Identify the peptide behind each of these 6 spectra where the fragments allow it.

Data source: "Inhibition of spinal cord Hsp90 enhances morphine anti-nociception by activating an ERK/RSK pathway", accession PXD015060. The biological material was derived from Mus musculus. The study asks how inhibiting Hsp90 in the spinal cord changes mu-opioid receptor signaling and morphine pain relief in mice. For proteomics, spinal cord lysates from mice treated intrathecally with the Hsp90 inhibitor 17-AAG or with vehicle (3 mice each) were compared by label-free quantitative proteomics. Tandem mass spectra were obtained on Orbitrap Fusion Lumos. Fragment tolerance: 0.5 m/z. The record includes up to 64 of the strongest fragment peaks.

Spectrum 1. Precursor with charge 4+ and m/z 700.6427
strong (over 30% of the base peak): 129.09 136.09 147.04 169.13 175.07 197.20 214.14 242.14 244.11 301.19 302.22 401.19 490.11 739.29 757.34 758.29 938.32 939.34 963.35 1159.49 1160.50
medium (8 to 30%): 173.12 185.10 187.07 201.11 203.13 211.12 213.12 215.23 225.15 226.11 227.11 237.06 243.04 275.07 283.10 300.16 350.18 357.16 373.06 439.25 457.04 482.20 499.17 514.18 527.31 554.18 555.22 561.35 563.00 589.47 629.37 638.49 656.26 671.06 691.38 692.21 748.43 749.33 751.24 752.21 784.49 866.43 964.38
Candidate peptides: {"KDGIIQGTVTIGTVPDQILRLVT(+79.97)GPK": "favoured", "KDGIIQGTVT(+79.97)IGTVPDQILRLVTGPK": "outside chance", "KDGIIQGT(+79.97)VTIGTVPDQILRLVTGPK": "outside chance", "KDGIIQGTVTIGT(+79.97)VPDQILRLVTGPK": "outside chance"}
These differ only in where the modification sits.
Peak identities, assuming the first:
- 244.11: y2 or b2
- 129.09: y1-H2O
- 963.35: y8
- 301.19: y3
- 1159.49: b22 2+
- 147.04: y1
- 227.11: b2-NH3 or y2-NH3
- 226.11: b2-H2O or y2-H2O
- 964.38: y8 iso1
- 482.20: y4
- 527.31: b5
- 357.16: b7 2+
- 283.10: b3-H2O or y3-H2O

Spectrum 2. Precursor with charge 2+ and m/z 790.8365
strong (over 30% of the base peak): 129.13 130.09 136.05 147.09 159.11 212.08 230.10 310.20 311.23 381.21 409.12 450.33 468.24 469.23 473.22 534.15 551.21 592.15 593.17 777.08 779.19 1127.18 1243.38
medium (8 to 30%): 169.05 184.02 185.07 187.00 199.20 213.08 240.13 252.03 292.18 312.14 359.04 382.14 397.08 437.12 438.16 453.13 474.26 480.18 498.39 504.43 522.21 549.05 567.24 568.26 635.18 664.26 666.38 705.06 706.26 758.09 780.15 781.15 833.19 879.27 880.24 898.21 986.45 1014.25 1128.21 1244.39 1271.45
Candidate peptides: {"KTS(+79.97)GLVS(+79.97)LHS(+79.97)RR": "favoured", "KT(+79.97)SGLVS(+79.97)LHS(+79.97)RR": "outside chance"}
These differ only in where the modification sits.
Protein match: cGMP-dependent protein kinase 2 (Prkg2, Q61410) | Protein positions: 108-119 | Organism: Mus musculus
Peak identities, assuming the first:
- 230.10: b2
- 212.08: b2-H2O
- 1127.18: y8
- 833.19: b7
- 498.39: y3
- 480.18: y3-H2O
- 1014.25: y7
- 666.38: b6
- 437.12: b4-NH3
- 549.05: b5-H2O
- 635.18: y4
- 567.24: b5
- 397.08: b3
- 1128.21: y8 iso1

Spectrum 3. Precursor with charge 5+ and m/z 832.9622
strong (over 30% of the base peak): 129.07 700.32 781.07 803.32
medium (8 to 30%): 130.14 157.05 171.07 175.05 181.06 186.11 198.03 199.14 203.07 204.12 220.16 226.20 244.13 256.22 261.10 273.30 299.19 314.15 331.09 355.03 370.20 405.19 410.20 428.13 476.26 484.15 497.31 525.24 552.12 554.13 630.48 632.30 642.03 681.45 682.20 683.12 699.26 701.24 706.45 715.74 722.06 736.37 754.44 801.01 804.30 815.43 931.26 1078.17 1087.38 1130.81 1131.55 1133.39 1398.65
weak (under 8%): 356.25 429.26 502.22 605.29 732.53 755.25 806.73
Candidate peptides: unassigned

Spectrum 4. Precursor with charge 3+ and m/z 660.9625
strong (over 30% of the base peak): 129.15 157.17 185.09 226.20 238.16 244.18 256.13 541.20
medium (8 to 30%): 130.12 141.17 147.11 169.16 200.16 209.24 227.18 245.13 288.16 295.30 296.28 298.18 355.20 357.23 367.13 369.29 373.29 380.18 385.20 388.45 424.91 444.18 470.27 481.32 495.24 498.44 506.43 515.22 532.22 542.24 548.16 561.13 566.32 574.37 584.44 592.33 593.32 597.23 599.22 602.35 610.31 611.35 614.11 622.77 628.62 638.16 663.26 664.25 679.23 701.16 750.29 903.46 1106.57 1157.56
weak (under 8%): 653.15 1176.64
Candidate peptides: {"SPAEPKS(+79.97)PAEAKS(+79.97)PAEPK": "secure"}
PTMs: phosphorylation on S7 and phosphorylation on S13 | Cleavages seen: 9 of 17 | Protein match: Neurofilament heavy polypeptide (Nefh, P19246) | Protein positions: 565-582 | Organism: Mus musculus
Peak identities:
- 244.18: y2
- 226.20: y2-H2O
- 129.15: y1-H2O
- 256.13: b3
- 541.20: y5
- 157.17: a2
- 185.09: b2
- 238.16: b3-H2O
- 610.31: b6 or y6-H3PO4
- 147.11: y1
- 385.20: b4
- 592.33: b6-H2O
- 542.24: y5 iso1
- 750.29: y13 2+
- 367.13: b4-H2O
- 1106.57: y11-H3PO4
- 444.18: y4
- 373.29: y3

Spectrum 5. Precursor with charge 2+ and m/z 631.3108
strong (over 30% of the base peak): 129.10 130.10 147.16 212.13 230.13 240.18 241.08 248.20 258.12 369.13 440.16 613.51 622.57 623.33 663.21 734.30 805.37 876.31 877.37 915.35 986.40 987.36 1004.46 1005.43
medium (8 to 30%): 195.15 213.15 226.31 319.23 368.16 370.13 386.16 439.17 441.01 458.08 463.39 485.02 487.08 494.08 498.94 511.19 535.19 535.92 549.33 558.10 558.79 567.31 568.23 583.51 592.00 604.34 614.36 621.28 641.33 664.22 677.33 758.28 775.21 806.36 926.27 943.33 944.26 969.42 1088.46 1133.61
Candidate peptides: {"KEKAT(+79.97)PPGPEK": "secure"}
PTMs: phosphorylation on T5 | Cleavages seen: 6 of 10
Peak identities:
- 622.57: precursor-H2O 2+
- 876.31: y8
- 369.13: b3-NH3
- 129.10: y1-H2O
- 240.18: b2-H2O
- 805.37: y7
- 1004.46: y9
- 147.16: y1
- 230.13: a2
- 440.16: b4-NH3
- 734.30: b7-H3PO4
- 986.40: b9
- 877.37: y8 iso1
- 1005.43: y9 iso1
- 258.12: b2
- 806.36: y7 iso1
- 969.42: b9-NH3
- 319.23: b6-H3PO4 2+
- 1133.61: y10
- 386.16: b3
- 439.17: b4-H2O or y8 2+
- 621.28: b5-NH3
- 370.13: b3-NH3 iso1
- 441.01: b4-NH3 iso1
- 567.31: y10 2+

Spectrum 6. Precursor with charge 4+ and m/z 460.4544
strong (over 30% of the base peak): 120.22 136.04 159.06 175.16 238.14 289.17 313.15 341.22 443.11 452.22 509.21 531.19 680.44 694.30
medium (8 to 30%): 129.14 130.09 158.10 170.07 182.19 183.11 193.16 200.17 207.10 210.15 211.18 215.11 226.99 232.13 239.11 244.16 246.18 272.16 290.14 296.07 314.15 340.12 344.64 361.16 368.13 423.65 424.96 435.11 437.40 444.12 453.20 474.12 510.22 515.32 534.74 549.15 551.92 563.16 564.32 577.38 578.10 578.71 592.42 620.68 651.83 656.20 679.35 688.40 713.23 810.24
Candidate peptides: {"DSLPEGHS(+79.97)CPHAKQPR": "outside chance", "S(+79.97)LLDVAMWDYSSNTR via the M+1 peak": "outside chance", "DS(+79.97)LPEGHSCPHAKQPR": "outside chance"}
Peak identities, assuming the first:
- 313.15: y8 3+
- 452.22: b8 2+
- 175.16: y1
- 158.10: y1-NH3
- 272.16: y2
- 620.68: b11 2+ or y10 2+
- 656.20: b12 2+